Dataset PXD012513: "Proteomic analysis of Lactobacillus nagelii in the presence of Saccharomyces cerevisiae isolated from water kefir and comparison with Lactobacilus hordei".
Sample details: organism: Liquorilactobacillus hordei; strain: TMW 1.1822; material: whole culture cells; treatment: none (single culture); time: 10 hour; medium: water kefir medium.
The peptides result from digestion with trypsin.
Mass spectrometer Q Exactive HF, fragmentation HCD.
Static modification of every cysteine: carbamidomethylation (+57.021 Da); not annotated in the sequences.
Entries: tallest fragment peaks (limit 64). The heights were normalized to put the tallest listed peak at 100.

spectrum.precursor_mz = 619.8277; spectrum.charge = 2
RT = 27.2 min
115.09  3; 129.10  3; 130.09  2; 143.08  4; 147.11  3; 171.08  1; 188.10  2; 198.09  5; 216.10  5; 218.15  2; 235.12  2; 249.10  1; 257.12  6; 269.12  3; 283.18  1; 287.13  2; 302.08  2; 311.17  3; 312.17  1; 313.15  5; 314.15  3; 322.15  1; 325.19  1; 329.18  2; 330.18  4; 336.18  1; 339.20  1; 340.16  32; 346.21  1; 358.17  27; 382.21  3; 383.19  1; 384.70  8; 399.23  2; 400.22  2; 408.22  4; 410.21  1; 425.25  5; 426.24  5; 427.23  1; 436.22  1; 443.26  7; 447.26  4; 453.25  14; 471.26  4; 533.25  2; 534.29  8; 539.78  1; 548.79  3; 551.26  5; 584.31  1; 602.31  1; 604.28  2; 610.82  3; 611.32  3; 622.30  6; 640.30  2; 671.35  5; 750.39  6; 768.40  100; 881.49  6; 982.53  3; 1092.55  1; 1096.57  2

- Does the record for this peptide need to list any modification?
  None to report.

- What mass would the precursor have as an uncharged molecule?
  Computed: 1237.641 Da. Method: (m/z − 1.00728) × 2.

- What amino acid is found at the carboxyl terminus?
  Lysine, symbol K.

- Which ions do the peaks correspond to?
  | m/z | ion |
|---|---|
| 147.11 | y1 |
| 218.15 | y2 |
| 346.21 | y4 |
| 447.26 | y5 |
| 534.29 | y6 |
| 671.35 | y7 |
| 336.18 | y7++ |
| 768.40 | y8 |
| 384.70 | y8++ |
| 881.49 | y9 |
| 982.53 | y10 |
| 1096.57 | y11 |
| 548.79 | y11++ |
| 584.31 | y12++ |
| 143.08 | b2 |
| 257.12 | b3 |
| 358.17 | b4 |
| 471.26 | b5 |
| 1092.55 | b12 |
| 129.10 | y1-H2O |
| 130.09 | y1-NH3 |
| 329.18 | y4-NH3 |
| 750.39 | y8-H2O |
| 539.78 | y11-H2O++ |
| 340.16 | b4-H2O |
| 453.25 | b5-H2O |
| 115.09 | a2 |
| 330.18 | a4 |
| 443.26 | a5 |
| 610.82 | precursor-H2O++ |
| 611.32 | precursor-NH3++ |
| 188.10 | int(NT-CO) |
| 198.09 | int(NT-H2O) |
| 216.10 | int(NT) |
| 235.12 | int(PH) |
| 269.12 | int(ANT-H2O) |
| 287.13 | int(ANT) |
| 322.15 | int(PHS) |
| 400.22 | int(ANTI) |
| 426.24 | int(NTIP) |
| 551.26 | int(PHSTGA) |

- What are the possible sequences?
  AANTIPHSTGAAK (99%)